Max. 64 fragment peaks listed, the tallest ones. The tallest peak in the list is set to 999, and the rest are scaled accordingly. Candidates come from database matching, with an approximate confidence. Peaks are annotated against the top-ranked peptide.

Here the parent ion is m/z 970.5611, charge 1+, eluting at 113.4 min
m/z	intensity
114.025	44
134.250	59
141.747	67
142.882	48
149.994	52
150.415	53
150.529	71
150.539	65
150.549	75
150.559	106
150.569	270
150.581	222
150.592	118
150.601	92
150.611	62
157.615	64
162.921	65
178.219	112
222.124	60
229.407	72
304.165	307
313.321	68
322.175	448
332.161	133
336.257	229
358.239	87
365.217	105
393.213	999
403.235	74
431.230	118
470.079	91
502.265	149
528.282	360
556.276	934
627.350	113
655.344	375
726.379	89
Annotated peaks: 393.213 b(4), 556.276 b(5), 322.175 b(3), 655.344 b(6), 528.282 a(5), 502.265 int. PAYVA, 332.161 int. PAY, 431.230 int. PAYV, 627.350 a(6), 365.217 a(4), 726.379 b(7)
Putative peptide: [-17.0265]-QLPAYVAIL, 99%
Formula: C48H75N9O12
Theoretical neutral mass: 969.5535 Da
Bonds covered: 5 of 8
Organism: Homo sapiens

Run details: In terms of species, the sample is from Homo sapiens. Sample details: extract: HLA-I bound peptides (immunoprecipitation). The peptides were measured without protease digestion. Acquisition details: instrument Orbitrap Fusion Lumos, fragmentation HCD.